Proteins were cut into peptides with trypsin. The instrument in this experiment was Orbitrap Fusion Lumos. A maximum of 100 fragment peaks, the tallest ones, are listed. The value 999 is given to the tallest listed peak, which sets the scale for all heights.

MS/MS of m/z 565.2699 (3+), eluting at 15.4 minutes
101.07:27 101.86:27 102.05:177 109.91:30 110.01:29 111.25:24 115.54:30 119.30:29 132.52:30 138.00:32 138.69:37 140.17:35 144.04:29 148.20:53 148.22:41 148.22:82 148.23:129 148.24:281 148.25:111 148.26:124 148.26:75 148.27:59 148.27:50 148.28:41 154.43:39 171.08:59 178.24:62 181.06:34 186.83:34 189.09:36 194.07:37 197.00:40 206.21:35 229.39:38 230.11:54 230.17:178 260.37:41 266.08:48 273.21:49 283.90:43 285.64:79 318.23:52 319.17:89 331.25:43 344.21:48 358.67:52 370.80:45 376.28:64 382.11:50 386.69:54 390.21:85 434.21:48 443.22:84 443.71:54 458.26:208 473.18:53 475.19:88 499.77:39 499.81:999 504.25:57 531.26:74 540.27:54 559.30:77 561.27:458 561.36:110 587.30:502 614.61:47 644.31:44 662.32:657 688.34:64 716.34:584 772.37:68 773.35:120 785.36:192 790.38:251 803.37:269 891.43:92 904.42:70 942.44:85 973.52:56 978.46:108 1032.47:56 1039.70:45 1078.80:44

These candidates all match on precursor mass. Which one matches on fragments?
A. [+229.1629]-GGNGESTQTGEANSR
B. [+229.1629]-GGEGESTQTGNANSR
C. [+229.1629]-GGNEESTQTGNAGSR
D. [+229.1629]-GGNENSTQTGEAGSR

[+229.1629]-GGNEESTQTGNAGSR, listed as C. Number of matched b and y ions: 3 for A, 2 for B, 15 for C and 5 for D.

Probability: 99%
Assignments: {"y(3)": 319.17, "y(4)": 390.21, "y(5)": 504.25, "y(6)": 561.27, "y(7)": 662.32, "y(8)": 790.38, "y(9)": 891.43, "y(10)": 978.46, "b(2)": 344.21, "b(3)": 458.26, "b(4)": 587.30, "b(5)": 716.34, "b(6)": 803.37, "b(7)": 904.42, "b(8)": 1032.47, "y(7)-H2O": 644.31, "y(8)-H2O": 772.37, "y(8)-NH3": 773.35, "y(8)-H2O++": 386.69, "b(6)-H2O": 785.36, "a(4)": 559.30, "a(5)": 688.34, "internal-ST-H2O": 171.08, "internal-ST": 189.09, "internal-TQ": 230.11, "immonium Q": 101.07, "immonium E": 102.05, "intact tag": 230.17}